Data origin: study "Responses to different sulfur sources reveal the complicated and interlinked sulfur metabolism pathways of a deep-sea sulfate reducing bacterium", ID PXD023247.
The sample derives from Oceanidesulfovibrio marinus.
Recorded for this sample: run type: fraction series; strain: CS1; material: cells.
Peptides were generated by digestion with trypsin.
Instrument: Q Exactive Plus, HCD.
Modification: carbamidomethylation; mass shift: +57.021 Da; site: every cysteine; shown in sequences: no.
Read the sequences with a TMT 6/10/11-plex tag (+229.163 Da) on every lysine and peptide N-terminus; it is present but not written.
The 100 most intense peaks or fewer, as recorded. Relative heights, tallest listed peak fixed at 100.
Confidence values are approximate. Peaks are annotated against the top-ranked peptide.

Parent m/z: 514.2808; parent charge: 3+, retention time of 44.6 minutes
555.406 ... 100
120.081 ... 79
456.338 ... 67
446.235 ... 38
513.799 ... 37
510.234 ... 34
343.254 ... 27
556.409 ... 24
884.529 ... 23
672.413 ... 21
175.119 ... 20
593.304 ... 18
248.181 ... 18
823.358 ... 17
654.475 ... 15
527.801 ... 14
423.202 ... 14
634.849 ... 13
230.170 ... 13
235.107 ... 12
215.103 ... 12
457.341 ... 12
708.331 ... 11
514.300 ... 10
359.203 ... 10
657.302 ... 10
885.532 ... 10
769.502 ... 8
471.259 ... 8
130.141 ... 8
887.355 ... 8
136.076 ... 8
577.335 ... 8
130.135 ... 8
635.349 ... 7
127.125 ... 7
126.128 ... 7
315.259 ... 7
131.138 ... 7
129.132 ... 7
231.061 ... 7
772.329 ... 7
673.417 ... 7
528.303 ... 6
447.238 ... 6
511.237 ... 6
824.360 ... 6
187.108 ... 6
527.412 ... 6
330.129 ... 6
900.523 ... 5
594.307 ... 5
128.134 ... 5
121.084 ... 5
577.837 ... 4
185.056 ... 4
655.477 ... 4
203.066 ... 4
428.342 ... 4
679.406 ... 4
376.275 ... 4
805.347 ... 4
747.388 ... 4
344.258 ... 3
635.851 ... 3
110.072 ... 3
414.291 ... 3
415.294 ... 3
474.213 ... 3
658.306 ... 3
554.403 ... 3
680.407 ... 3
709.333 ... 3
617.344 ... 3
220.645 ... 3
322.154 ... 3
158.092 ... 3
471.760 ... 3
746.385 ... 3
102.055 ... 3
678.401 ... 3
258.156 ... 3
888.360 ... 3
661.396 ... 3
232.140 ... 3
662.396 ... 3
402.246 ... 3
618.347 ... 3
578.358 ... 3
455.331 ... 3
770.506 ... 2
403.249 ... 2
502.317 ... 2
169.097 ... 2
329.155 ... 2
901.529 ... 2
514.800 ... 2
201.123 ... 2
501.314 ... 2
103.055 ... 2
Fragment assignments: 175.119 y1 +R | 322.154 y2 +M[+15.9949] | 423.202 y3 +T | 510.234 y4 +S | 657.302 y5 +F | 329.155 y5^2+ | 772.329 y6 +D | 887.355 y7 +D | 343.254 b1 +I | 456.338 b2 +L | 555.406 b3 +V | 654.475 b4 +V | 769.502 b5 +D | 884.529 b6 +D | 158.092 y1-NH3 | 258.156 y2-CH4SO | 359.203 y3-CH4SO | 446.235 y4-CH4SO | 593.304 y5-CH4SO | 708.331 y6-CH4SO | 823.358 y7-CH4SO | 315.259 a1 | 428.342 a2 | 527.412 a3 | 187.108 int. VD-CO | 203.066 int. DD-CO | 215.103 int. VD | 231.061 int. DD | 235.107 int. FS | 330.129 int. VDD | 120.081 imm. F | 230.170 tag ion | 126.128 tag reporter | 127.125 tag reporter | 128.134 tag reporter | 129.132 tag reporter | 130.135 tag reporter | 130.141 tag reporter | 131.138 tag reporter | 121.084 imm. F isotope | 344.258 b1 isotope | 447.238 y4-CH4SO isotope | 457.341 b2 isotope | 511.237 y4 isotope | 556.409 b3 isotope | 594.307 y5-CH4SO isotope | 655.477 b4 isotope | 658.306 y5 isotope | 709.333 y6-CH4SO isotope | 770.506 b5 isotope | 824.360 y7-CH4SO isotope | 885.532 b6 isotope | 888.360 y7 isotope
Sequence: ILVVDDFSTM[+15.9949]R
Probability: 99%
Calculated mass: 1539.8170 Da
Precursor error: +2.3 ppm
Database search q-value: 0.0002
Protein match: Response regulator (DQK91_15545, A0A6P1ZEN5)
Protein positions: 9-19
Precursor neutral mass: 1539.821 Da
Stretches of unproven order: none